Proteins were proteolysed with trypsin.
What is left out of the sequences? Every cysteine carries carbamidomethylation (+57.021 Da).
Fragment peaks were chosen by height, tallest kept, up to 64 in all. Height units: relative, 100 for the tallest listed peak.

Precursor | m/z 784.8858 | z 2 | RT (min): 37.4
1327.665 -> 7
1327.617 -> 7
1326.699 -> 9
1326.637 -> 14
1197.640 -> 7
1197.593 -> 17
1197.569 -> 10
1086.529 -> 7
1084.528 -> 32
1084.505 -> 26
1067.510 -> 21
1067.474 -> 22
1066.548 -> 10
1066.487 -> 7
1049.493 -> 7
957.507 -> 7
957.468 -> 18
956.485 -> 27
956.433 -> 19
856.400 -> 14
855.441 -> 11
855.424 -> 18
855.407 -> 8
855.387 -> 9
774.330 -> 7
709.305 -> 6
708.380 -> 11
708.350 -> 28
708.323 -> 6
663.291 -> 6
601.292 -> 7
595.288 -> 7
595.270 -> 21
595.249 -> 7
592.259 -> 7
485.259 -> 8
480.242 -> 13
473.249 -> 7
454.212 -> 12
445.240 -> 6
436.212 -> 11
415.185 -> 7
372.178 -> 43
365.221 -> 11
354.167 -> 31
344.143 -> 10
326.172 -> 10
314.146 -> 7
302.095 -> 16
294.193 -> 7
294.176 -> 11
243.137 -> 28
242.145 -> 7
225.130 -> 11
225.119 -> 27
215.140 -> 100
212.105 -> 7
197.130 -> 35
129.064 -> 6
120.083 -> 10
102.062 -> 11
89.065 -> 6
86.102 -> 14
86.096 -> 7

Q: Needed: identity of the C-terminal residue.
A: Residue: lysine (K).

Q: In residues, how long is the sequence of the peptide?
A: 13 residues long.

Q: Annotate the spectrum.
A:
294.176 y2 +FK
365.221 y3 +A
480.242 y4 +D
595.270 y5 +D
708.350 y6 +L
855.424 y7 +F
956.485 y8 +T
1084.528 y9 +Q
1197.593 y10 +I
1326.637 y11 +E
243.137 b2 +EI
372.178 b3 +E
485.259 b4 +I
1067.510 y9-NH3
225.119 b2-H2O
354.167 b3-H2O
957.507 b8-NH3
215.140 a2
302.095 internal DDA
344.143 internal LDD
86.096 Imm-L/I
120.083 Imm-F

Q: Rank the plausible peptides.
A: EIEIQTFLDDAFK (prob. 99%)

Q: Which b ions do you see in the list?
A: b2, b3 and b4.